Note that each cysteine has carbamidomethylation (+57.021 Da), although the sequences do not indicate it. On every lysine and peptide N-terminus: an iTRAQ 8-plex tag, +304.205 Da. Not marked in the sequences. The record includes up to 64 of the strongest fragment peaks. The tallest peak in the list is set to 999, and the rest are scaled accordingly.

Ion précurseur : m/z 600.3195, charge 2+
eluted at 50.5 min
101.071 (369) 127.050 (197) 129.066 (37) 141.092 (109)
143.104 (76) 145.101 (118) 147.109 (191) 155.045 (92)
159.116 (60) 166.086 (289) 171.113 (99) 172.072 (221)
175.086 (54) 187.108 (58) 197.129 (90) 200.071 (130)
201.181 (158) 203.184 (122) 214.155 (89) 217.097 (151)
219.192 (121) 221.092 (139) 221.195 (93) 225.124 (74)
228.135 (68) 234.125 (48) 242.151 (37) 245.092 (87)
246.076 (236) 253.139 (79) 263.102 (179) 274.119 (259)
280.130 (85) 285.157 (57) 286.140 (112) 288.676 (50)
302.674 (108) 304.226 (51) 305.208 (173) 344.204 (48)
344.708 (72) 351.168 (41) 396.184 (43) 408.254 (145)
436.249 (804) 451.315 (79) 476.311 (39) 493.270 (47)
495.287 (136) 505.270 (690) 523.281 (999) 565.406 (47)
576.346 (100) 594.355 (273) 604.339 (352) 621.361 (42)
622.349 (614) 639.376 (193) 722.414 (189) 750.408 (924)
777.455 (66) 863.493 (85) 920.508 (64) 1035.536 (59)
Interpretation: MSVQLGNF (prob. 99%)
Calculated monoisotopic mass: 1198.6323 Da; Bonds covered: 7 of 7; Observed mass: 1198.624 Da; Termini: one end was not made by the enzyme
Fragment ions:
101.07: immonium Q
166.09: y1
171.11: int(LG)
172.07: int(GN)
187.11: int(SV)
228.14: int(VQ)
263.10: y2-NH3
280.13: y2
408.25: a1
436.25: b1
495.29: a2
505.27: b2-H2O
523.28: b2
594.36: a3
604.34: b3-H2O
622.35: b3
722.41: a4
750.41: b4
863.49: b5
920.51: b6

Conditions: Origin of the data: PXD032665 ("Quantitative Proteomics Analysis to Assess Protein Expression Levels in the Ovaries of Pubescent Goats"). Species of origin: Capra hircus. Conditions of this sample: strain: Anhui white goat; material: ovary; itraq mix: prepubertal and pubertal ovaries. Digestion was done with trypsin. MS/MS acquired on Q Exactive HF.